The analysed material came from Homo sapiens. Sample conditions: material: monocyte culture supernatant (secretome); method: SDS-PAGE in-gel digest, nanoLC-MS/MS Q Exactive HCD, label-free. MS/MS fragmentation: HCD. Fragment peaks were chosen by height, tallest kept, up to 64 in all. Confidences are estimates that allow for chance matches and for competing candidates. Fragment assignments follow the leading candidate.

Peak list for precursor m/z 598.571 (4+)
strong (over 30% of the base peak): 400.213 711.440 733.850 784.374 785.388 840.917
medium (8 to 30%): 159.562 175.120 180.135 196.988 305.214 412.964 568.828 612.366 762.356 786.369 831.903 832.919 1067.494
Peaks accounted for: y1 at 175.120, y10 at 1067.494, y13 2+ at 733.850, y14 2+ at 784.374, y15 2+ at 840.917, b6 at 612.366, b7 at 711.440
Best match: KGDVVIVLTGWRPGSGFTNTMR - probable, 90%
Elemental formula: C106H171N31O30S | Monoisotopic mass: 2390.2529 Da | Bond coverage: 6 of 21 | Order taken from the database: K1-I6, G10-R12, P13-M21